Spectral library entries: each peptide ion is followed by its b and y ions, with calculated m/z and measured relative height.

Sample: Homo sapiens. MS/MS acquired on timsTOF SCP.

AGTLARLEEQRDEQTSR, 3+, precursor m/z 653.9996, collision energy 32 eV
363.199  21 [y3+]
446.218  100 [y7++]
491.257  25 [y4+]
510.247  63 [y8++]
574.768  62 [y9++]
670.849  46 [b12++]
695.831  60 [y11++]
735.327  57 [y6+]
735.371  48 [b13++]
799.400  31 [b14++]
809.401  43 [y13++]
812.462  53 [b8+]
849.924  84 [b15++]
893.440  47 [b16++]

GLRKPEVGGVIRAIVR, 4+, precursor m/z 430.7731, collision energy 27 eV
228.158  83 [b4++]
307.708  45 [y5++]
327.214  55 [b3+]
341.206  31 [b6++]
387.271  30 [y3+]
442.295  55 [y8++]
447.761  28 [b9++]
455.309  56 [b4+]
458.309  10 [y4+]
470.806  100 [y9++]
520.340  45 [y10++]
584.862  35 [y11++]
631.888  29 [b12++]
633.388  50 [y12++]
667.407  30 [b13++]
681.404  34 [b6+]
883.584  35 [y8+]

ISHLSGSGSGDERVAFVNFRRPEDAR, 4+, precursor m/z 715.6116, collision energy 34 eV
246.156  88 [y2+]
338.182  79 [b3+]
451.266  76 [b4+]
490.226  17 [y4+]
538.298  100 [b5+]
587.278  53 [y5+]
595.320  20 [b6+]
682.352  39 [b7+]
703.868  47 [y11++]
998.454  26 [b11+]

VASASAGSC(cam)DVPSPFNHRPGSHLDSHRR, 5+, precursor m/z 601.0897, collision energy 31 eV
258.145  38 [b3+]
278.159  79 [y4++]
329.182  40 [b4+]
331.220  32 [y2+]
335.673  78 [y5++]
416.214  53 [b5+]
460.744  38 [y7++]
468.279  40 [y3+]
487.251  29 [b6+]
504.260  7 [y8++]
532.771  53 [y9++]
544.273  82 [b7+]
555.311  60 [y4+]
581.297  71 [y10++]
631.305  50 [b8+]
659.348  42 [y11++]
670.338  7 [y5+]
727.877  44 [y12++]
784.899  100 [y13++]
791.335  36 [b9+]
858.433  33 [y14++]
906.362  37 [b10+]
906.959  48 [y15++]
950.475  63 [y16++]
999.002  36 [y17++]
1005.431  16 [b11+]

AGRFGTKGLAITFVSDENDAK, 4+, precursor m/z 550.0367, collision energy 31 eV
285.167  49 [b3+]
388.214  57 [b8++]
432.235  48 [b4+]
444.756  69 [b9++]
480.275  95 [b10++]
489.257  53 [b5+]
536.817  64 [b11++]
576.262  100 [y5+]
587.341  90 [b12++]
590.305  28 [b6+]
660.875  11 [b13++]
691.289  76 [y6+]
718.399  76 [b7+]
775.421  96 [b8+]
778.321  95 [y7+]
877.390  29 [y8+]
888.505  22 [b9+]
959.542  86 [b10+]
1024.458  45 [y9+]
1309.627  23 [y12+]

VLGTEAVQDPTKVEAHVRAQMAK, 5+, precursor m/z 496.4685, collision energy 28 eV
371.229  65 [b4+]
402.231  60 [y7++]
470.761  90 [y8++]
506.279  90 [y9++]
548.286  72 [y5+]
571.309  37 [b6+]
620.333  100 [b12++]
620.335  66 [y11++]
670.377  28 [b7+]
684.382  37 [y12++]
704.387  19 [y6+]
734.906  42 [y13++]
783.433  72 [y14++]
940.515  34 [y8+]
1011.552  36 [y9+]
1140.594  20 [y10+]
1239.663  17 [y11+]

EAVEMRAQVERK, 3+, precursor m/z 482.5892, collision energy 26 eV
432.257  30 [y3+]
509.285  47 [y8++]
573.806  100 [y9++]
623.340  31 [y10++]
658.859  29 [y11++]
659.383  5 [y5+]
730.421  11 [y6+]

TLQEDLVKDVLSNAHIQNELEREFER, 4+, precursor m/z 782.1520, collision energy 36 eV
215.139  51 [b2+]
343.198  47 [b3+]
451.230  21 [y3+]
472.240  58 [b4+]
521.774  58 [b9++]
587.267  18 [b5+]
611.297  46 [y9++]
675.326  46 [y10++]
700.351  100 [b6+]
731.868  60 [y11++]
763.907  41 [b14++]
799.420  20 [b7+]
800.397  43 [y12++]
835.916  48 [y13++]
936.453  34 [y15++]
992.995  24 [y16++]

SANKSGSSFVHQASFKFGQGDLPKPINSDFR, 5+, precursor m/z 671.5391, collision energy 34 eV
322.187  62 [y2+]
360.170  21 [b8++]
401.214  23 [b4+]
424.717  54 [y7++]
437.214  27 [y3+]
488.246  30 [b5+]
524.246  48 [y4+]
537.291  74 [y9++]
545.268  100 [b6+]
551.767  71 [b11++]
593.833  41 [y10++]
615.797  30 [b12++]
632.300  65 [b7+]
638.289  34 [y5+]
651.315  12 [b13++]
651.346  5 [y11++]
679.857  49 [y12++]
694.831  46 [b14++]
719.332  28 [b8+]
751.373  21 [y6+]
768.365  31 [b15++]
772.397  13 [y14++]
832.413  28 [b16++]
845.931  18 [y15++]
848.426  7 [y7+]
866.400  22 [b9+]
934.458  20 [b18++]
965.469  26 [b10+]
976.521  25 [y8+]
1073.574  17 [y9+]
1084.511  20 [b21++]

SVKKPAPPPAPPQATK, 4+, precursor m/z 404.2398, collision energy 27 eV
248.160  59 [y2+]
306.197  100 [b6++]
354.724  85 [b7++]
447.256  55 [y4+]
451.777  80 [b9++]
544.309  65 [y5+]
641.362  72 [y6+]
708.440  77 [b7+]
712.399  8 [y7+]

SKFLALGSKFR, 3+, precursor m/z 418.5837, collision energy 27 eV
216.134  18 [b2+]
269.161  29 [y4++]
274.166  22 [b5++]
322.187  35 [y2+]
354.214  25 [y6++]
363.203  31 [b3+]
389.732  58 [y7++]
446.274  33 [y8++]
450.282  15 [y3+]
476.287  11 [b4+]
519.808  16 [y9++]
537.314  24 [y4+]
547.324  47 [b5+]
583.856  29 [y10++]
594.336  100 [y5+]
707.420  42 [y6+]
778.457  65 [y7+]
891.541  24 [y8+]

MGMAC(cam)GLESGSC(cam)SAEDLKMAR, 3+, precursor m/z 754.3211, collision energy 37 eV
320.110  67 [b3+]
377.197  38 [y3+]
391.147  50 [b4+]
505.292  58 [y4+]
551.177  8 [b5+]
618.376  11 [y5+]
662.803  100 [y12++]
706.319  65 [y13++]
721.283  44 [b7+]
733.403  18 [y6+]
827.382  60 [y15++]
850.326  29 [b8+]
855.893  29 [y16++]
862.445  39 [y7+]
933.482  30 [y8+]
935.908  8 [y17++]
971.427  41 [y18++]
1020.514  42 [y9+]
1036.947  25 [y19++]